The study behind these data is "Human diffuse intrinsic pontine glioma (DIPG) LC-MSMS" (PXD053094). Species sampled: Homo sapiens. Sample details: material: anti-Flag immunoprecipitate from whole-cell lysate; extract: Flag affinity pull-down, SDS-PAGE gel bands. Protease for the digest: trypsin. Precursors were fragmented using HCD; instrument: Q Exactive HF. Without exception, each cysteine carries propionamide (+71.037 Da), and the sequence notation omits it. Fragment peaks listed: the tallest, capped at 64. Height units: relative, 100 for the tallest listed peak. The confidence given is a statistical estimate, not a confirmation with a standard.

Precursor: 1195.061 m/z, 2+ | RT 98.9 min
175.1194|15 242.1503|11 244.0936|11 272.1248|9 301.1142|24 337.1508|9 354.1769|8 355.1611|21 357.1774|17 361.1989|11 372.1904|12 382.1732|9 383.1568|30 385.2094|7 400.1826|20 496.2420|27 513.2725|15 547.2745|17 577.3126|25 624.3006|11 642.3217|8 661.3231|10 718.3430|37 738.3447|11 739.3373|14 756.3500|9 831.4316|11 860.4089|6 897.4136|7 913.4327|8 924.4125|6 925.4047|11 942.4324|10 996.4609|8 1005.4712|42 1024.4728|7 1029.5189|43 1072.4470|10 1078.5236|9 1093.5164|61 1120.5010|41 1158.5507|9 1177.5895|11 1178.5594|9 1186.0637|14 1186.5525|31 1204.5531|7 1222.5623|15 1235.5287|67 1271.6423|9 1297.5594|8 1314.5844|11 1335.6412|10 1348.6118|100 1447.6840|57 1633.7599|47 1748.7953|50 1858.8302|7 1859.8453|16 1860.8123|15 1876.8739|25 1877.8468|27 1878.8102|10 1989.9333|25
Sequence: QDGVLQDWVIDDCIGNWWR - 0.99
Modifications: only the fixed ones; Molecular formula: C107H153N29O32S; Cleavages seen: 17 of 18; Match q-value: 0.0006; Organism: Homo sapiens; Measured neutral mass: 2388.107 Da; Order not fixed by the main ion series: Q1-D2
What each peak is: 175.1194 (y1); 242.1503 (internal LQ); 244.0936 (b2); 272.1248 (internal DGV); 301.1142 (b3); 357.1774 (internal LQD); 361.1989 (y2); 372.1904 (a4); 382.1732 (b4-18); 383.1568 (b4-17); 385.2094 (internal DGVL); 400.1826 (b4); 496.2420 (b5-17); 513.2725 (b5); 547.2745 (y3); 624.3006 (b6-17); 661.3231 (y4); 718.3430 (y5); 738.3447 (b7-18); 756.3500 (b7); 831.4316 (y6); 924.4125 (b8-18); 925.4047 (b8-17); 942.4324 (b8); 1005.4712 (y7); 1024.4728 (b9-17); 1120.5010 (y8); 1186.0637 (parent-18^2+); 1186.5525 (parent-17^2+); 1235.5287 (y9); 1348.6118 (y10); 1447.6840 (y11); 1633.7599 (y12); 1748.7953 (y13); 1858.8302 (y14-18); 1859.8453 (y14-18 M+1); 1989.9333 (y15)